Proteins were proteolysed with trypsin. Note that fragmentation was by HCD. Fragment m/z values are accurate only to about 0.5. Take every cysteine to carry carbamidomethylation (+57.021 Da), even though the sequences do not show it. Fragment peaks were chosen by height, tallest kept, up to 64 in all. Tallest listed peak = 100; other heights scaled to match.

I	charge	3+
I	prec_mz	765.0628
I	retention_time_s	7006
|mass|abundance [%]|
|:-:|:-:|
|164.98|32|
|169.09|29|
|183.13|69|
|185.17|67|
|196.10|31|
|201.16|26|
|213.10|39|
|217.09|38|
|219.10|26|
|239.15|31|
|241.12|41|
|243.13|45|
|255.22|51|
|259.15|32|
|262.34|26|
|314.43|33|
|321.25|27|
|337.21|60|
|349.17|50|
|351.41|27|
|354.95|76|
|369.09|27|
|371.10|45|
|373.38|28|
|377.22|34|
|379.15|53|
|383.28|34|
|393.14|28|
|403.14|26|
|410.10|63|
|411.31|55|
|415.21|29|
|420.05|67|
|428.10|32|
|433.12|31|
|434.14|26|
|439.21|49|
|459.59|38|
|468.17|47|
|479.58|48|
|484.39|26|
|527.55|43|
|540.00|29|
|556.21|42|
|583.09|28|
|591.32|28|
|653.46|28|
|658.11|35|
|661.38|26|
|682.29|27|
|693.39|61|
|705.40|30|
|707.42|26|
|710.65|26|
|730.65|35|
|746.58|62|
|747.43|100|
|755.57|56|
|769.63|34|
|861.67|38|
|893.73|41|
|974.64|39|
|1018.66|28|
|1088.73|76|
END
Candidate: IVTTPAYM[+15.9949]LAQNIAEAASGIDK 99%
Mods: oxidation on M8
Formula: C100H165N25O34S
Calculated mass: 2292.1671 Da
Error: -0.3 ppm
Share of listed intensity explained: 19%
Bond coverage: 9 of 21
Order taken from the database: I1-V2, T4-Y7, L9-Q11, A14-E15, A16-I20, D21-K22
What each peak is: {"1088.73": "y11", "185.17": "a2", "746.58": "b7", "893.73": "b8", "213.10": "b2", "974.64": "y10", "861.67": "y9", "314.43": "b3", "415.21": "b4 or y4-NH3", "262.34": "y2", "661.38": "y7", "484.39": "a5"}